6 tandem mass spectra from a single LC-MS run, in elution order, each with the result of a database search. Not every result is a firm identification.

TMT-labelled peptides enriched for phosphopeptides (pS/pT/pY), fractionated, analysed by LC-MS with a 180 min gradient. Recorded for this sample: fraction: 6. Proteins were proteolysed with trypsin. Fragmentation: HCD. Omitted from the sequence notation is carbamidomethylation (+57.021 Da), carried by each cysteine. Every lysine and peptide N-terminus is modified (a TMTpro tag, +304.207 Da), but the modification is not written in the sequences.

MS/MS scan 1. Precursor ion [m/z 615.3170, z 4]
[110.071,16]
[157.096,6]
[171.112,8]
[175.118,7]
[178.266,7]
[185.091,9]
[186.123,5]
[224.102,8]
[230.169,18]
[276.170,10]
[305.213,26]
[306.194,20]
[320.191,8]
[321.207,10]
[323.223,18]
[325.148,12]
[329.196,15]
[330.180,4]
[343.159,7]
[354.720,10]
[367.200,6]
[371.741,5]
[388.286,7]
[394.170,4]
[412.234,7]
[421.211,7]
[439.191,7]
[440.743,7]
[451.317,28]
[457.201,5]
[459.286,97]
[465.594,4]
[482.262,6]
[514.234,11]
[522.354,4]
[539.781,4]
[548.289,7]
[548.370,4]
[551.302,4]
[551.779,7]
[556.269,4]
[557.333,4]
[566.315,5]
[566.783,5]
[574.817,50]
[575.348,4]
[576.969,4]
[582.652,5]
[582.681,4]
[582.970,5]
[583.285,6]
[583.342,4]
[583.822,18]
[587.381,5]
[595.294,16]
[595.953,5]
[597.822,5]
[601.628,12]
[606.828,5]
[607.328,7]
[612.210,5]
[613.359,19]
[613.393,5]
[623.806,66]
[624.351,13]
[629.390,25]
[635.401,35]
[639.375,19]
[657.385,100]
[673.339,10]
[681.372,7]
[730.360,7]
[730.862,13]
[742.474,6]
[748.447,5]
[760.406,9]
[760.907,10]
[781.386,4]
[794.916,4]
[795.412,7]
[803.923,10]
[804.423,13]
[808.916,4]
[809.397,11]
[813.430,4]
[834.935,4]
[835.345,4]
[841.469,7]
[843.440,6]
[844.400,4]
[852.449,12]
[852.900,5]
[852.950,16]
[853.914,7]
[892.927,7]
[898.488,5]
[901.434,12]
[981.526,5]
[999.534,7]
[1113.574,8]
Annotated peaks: 451.317 is y1 +K; 635.401 is y3 +PS; 551.779 is y7(2+); 595.294 is y8(2+) +S; 623.806 is y9(2+) +G; 673.339 is y10(2+) +V; 730.360 is y11(2+) +N; 809.397 is y13(2+) +GT; 901.434 is y15(2+) +PS; 459.286 is b2 +PG; 657.385 is b4 +PT; 841.469 is b6 +PS; 898.488 is b7 +G; 999.534 is b8 +T; 1113.574 is b9 +N; 574.817 is y9-H3PO4(2+); 624.351 is y10-H3PO4(2+); 681.372 is y11-H3PO4(2+); 760.406 is y13-H3PO4(2+); 803.923 is y14-H3PO4(2+); 844.400 is y14-NH3(2+); 852.449 is y15-H3PO4(2+); 892.927 is y15-NH3(2+); 639.375 is b4-H2O; 981.526 is b8-H2O; 629.390 is a4; 157.096 is VG internal; 185.091 is PS internal; 343.159 is TPSG internal; 457.201 is PSGTN internal; 556.269 is PSGTNV internal; 305.213 is cleaved tag; 730.862 is y11(2+) isotope; 760.907 is y13-H3PO4(2+) isotope; 804.423 is y14-H3PO4(2+) isotope; 852.950 is y15-H3PO4(2+) isotope
Sequence: PGPTPSGTNVGSSGRS(ph)PSK [more likely than not, 80%] or PGPTPSGTNVGSS(ph)GRSPSK [less likely, 10%]
Localization is not certain.
Precursor neutral mass: 2457.239 Da

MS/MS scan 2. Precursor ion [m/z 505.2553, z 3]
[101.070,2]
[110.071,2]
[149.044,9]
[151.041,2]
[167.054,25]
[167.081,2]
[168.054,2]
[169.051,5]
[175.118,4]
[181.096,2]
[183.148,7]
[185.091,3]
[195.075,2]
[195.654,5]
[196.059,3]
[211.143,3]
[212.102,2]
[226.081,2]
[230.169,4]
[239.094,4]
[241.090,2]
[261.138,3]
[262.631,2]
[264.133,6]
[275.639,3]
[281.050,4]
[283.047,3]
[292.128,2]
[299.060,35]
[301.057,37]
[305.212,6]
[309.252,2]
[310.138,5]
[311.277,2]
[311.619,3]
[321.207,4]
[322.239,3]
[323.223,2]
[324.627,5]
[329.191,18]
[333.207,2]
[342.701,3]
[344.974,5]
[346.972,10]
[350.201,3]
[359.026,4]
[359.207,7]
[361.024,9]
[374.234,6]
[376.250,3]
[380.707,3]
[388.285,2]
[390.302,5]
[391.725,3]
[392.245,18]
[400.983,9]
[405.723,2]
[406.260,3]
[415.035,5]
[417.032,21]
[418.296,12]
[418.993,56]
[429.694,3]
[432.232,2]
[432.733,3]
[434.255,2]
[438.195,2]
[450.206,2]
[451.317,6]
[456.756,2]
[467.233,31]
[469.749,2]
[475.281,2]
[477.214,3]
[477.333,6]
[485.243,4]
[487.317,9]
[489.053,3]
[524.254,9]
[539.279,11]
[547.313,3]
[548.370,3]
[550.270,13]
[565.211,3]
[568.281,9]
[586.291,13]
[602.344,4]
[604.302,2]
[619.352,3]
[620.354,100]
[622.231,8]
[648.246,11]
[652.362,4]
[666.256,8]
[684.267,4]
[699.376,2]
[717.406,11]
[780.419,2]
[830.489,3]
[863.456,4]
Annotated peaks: 175.118 is y1 +R; 329.191 is y3 +PG; 684.267 is y6 +TSS(ph); 418.296 is b1 +I; 620.354 is b3 +SD; 717.406 is b4 +P; 830.489 is b5 +L; 485.243 is y5-H3PO4; 565.211 is y5-H2O; 586.291 is y6-H3PO4; 666.256 is y6-H2O; 699.376 is y7-H3PO4; 487.317 is b2-H2O; 602.344 is b3-H2O; 390.302 is a1; 477.333 is a2; 305.212 is cleaved tag
Sequence: ISDPLTSS(ph)PGR [highly likely, 85%] or ISDPLTS(ph)SPGR [less likely, 10%]
Localization is not certain.
PTMs: phosphorylation on S8 | Theoretical neutral mass: 1512.7510 Da | Intensity explained: 29% | Bond coverage: 6 of 10 | Precursor neutral mass: 1512.744 Da | Order not shown by the fragments: S2-D3, T6-S8, P9-G10

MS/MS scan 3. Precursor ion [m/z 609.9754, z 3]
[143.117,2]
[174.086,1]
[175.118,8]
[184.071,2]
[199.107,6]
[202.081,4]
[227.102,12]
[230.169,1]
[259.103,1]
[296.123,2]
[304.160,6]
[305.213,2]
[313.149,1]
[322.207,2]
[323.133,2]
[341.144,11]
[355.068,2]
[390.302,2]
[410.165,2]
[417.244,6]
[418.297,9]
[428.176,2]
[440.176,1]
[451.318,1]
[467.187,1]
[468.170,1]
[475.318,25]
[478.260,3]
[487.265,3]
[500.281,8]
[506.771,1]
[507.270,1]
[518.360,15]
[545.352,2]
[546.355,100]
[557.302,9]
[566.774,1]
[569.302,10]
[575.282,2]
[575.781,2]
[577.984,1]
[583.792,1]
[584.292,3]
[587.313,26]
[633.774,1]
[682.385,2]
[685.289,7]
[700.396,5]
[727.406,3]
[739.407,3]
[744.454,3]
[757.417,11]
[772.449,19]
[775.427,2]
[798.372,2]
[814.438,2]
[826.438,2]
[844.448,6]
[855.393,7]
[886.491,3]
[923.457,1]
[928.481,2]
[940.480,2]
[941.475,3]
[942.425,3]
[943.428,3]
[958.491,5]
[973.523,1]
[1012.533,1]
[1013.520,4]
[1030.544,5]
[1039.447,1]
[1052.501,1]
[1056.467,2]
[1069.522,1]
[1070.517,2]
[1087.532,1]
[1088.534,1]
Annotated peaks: 175.118 is y1 +R; 304.160 is y2 +E; 417.244 is y3 +L; 685.289 is y5 +ST(ph); 798.372 is y6 +I; 855.393 is y7 +G; 942.425 is y8 +S; 1056.467 is y9 +N; 418.297 is b1 +L; 475.318 is b2 +G; 546.355 is b3 +A; 772.449 is b5 +PE; 886.491 is b6 +N; 973.523 is b7 +S; 1030.544 is b8 +G; 500.281 is y4-H3PO4; 587.313 is y5-H3PO4; 700.396 is y6-H3PO4; 757.417 is y7-H3PO4; 844.448 is y8-H3PO4; 958.491 is y9-H3PO4; 1039.447 is y9-NH3; 1087.532 is y10-H3PO4; 1012.533 is b8-H2O; 1013.520 is b8-NH3; 390.302 is a1; 518.360 is a3; 744.454 is a5; 174.086 is NS-CO internal; 184.071 is NS-H2O internal; 199.107 is PE-CO internal; 202.081 is NS internal; 227.102 is PE internal; 259.103 is NSG internal; 323.133 is PEN-H2O internal; 341.144 is PEN internal; 428.176 is PENS internal; 305.213 is cleaved tag; 943.428 is y8 isotope; 1088.534 is y10-H3PO4 isotope
Sequence: LGAPENSGIST(ph)LER [highly likely, 85%] or LGAPENSGIS(ph)TLER [less likely, 10%]
Localization is not certain.
PTMs: phosphorylation on T11 | Theoretical neutral mass: 1826.9100 Da | Intensity explained: 80% | Bond coverage: 11 of 13 | Precursor neutral mass: 1826.904 Da | Order not shown by the fragments: P4-E5, S10-T11

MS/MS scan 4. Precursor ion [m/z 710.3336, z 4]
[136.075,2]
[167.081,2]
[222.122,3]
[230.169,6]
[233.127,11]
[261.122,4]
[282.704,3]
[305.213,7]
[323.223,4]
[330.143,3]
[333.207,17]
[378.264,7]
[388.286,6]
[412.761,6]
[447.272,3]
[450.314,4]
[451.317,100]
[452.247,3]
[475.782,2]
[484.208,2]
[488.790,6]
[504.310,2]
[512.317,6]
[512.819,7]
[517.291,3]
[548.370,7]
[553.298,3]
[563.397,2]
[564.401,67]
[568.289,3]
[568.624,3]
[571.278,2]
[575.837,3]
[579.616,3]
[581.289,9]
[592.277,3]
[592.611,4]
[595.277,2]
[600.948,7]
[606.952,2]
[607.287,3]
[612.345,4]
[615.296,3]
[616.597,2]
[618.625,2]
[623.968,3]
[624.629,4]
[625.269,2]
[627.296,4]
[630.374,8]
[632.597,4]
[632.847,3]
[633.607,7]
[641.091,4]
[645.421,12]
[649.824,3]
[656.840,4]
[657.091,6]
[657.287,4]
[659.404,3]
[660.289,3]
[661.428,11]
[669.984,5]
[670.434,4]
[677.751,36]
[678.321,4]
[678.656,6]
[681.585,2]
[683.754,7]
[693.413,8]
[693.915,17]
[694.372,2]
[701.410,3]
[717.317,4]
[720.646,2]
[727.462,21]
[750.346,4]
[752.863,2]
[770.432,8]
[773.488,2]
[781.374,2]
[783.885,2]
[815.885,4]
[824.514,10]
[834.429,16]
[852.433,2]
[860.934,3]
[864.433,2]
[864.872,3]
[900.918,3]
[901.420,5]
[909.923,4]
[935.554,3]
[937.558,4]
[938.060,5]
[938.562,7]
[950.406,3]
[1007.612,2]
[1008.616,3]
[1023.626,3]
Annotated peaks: 451.317 is y1 +K; 564.401 is y2 +L; 282.704 is y2(2+); 727.462 is y3 +Y; 824.514 is y4 +P; 412.761 is y4(2+); 452.247 is b1 +M(ox); 581.289 is b2 +E; 694.372 is b3 +L; 649.824 is b8(2+); 447.272 is y5-H3PO4(2+); 517.291 is b2-CH4SO; 630.374 is b3-CH4SO; 834.429 is b5-H3PO4; 752.863 is b10-H3PO4(2+); 781.374 is b11-H3PO4(2+); 864.872 is b12-H2O(2+); 553.298 is a2; 136.075 is imm Y; 305.213 is cleaved tag
Sequence: M(ox)ELGT(ph)PLRHS(ph)GSTS(ph)PYLK [more likely than not, 75%] or M(ox)ELGT(ph)PLRHS(ph)GS(ph)TSPYLK [less likely, 15%]
Localization is not certain.
Precursor neutral mass: 2837.305 Da

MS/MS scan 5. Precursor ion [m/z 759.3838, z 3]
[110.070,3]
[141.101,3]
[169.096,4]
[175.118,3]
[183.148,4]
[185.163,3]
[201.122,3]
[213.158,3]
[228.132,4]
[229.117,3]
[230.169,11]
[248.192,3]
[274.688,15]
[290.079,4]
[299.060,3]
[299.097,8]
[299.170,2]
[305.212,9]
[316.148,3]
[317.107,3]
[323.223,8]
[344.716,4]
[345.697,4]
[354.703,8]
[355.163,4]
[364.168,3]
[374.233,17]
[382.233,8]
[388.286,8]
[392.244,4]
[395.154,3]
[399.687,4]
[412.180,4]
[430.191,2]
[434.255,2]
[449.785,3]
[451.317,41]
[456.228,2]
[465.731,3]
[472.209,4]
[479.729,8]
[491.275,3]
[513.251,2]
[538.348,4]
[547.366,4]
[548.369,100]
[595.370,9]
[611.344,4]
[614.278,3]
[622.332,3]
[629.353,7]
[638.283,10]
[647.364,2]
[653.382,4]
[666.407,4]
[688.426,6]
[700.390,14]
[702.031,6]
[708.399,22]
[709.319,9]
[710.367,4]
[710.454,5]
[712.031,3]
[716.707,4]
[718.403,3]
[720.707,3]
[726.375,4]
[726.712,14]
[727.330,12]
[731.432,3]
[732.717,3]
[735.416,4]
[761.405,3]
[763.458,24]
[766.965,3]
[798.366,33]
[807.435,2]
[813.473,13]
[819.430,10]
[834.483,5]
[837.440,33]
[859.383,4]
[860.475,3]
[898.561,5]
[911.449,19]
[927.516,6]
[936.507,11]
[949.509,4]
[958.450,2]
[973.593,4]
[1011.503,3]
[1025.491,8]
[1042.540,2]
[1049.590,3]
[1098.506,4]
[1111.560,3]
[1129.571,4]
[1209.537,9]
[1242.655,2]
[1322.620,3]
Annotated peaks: 451.317 is y1 +K; 548.369 is y2 +P; 274.688 is y2(2+); 708.399 is y3 +C; 354.703 is y3(2+); 837.440 is y4 +E; 936.507 is y5 +V; 1049.590 is y6 +L; 472.209 is b1 +S(ph); 727.330 is b4 +PSA; 798.366 is b5 +A; 911.449 is b6 +L; 1025.491 is b7 +N; 819.430 is y4-H2O; 638.283 is b3-H2O; 629.353 is b4-H3PO4; 709.319 is b4-H2O; 700.390 is b5-H3PO4; 813.473 is b6-H3PO4; 927.516 is b7-H3PO4; 1042.540 is b8-H3PO4; 1129.571 is b9-H3PO4; 1209.537 is b9-H2O; 1242.655 is b10-H3PO4; 1322.620 is b10-H2O; 185.163 is LV-CO internal; 201.122 is SL internal; 213.158 is LV internal; 228.132 is LN internal; 229.117 is VE internal; 290.079 is EC internal; 299.097 is NDS-H2O internal; 299.170 is ALN internal; 316.148 is DSL internal; 317.107 is NDS internal; 430.191 is LNDS internal; 305.212 is cleaved tag
Sequence: S(ph)PSAALNDSLVECPK [almost certain, 98%]
PTMs: phosphorylation on S1 | Theoretical neutral mass: 2275.1416 Da | Intensity explained: 60% | Bond coverage: 11 of 14 | Precursor neutral mass: 2275.130 Da | Order not shown by the fragments: P2-A4, D8-S9

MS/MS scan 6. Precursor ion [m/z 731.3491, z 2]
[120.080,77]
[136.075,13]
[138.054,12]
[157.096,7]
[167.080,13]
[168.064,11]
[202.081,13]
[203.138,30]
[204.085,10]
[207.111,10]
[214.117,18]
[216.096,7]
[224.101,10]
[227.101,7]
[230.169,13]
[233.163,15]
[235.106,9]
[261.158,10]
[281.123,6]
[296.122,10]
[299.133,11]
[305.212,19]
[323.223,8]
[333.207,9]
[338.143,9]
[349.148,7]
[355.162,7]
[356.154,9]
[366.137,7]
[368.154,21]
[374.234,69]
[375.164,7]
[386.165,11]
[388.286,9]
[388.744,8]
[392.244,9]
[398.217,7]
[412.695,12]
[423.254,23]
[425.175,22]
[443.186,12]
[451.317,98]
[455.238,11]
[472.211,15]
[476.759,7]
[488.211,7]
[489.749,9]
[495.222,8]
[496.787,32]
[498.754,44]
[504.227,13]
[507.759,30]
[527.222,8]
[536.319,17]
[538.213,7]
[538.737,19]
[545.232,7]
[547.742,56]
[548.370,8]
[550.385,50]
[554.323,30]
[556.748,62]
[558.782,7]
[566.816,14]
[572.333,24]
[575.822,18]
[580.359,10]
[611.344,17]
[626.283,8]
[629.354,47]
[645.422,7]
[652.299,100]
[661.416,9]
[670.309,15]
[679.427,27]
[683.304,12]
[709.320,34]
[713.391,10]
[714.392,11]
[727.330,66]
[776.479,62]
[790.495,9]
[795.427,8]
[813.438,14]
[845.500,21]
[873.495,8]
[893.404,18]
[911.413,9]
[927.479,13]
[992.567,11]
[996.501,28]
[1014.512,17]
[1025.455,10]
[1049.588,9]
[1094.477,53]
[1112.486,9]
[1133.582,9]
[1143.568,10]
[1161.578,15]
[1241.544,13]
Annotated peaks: 203.138 is y2 +LA; 472.211 is b1 +S(ph); 670.309 is b3 +PT; 727.330 is b4 +G; 911.413 is b6 +PS; 1025.455 is b7 +N; 1112.486 is b8 +S; 572.333 is b3-H3PO4; 652.299 is b3-H2O; 629.354 is b4-H3PO4; 709.320 is b4-H2O; 813.438 is b6-H3PO4; 893.404 is b6-H2O; 927.479 is b7-H3PO4; 1014.512 is b8-H3PO4; 1094.477 is b8-H2O; 1161.578 is b9-H3PO4; 1241.544 is b9-H2O; 281.123 is PSN-H2O internal; 299.133 is PSN internal; 349.148 is NSF internal; 356.154 is GPSN internal; 386.165 is PSNS internal; 120.080 is imm F; 305.212 is cleaved tag
Sequence: S(ph)PTGPSNSFLA [almost certain, 99%]
PTMs: phosphorylation on S1 | Theoretical neutral mass: 1460.6873 Da | Intensity explained: 34% | Bond coverage: 7 of 10 | Precursor neutral mass: 1460.684 Da | Order not shown by the fragments: P2-T3, P5-S6, L10-A11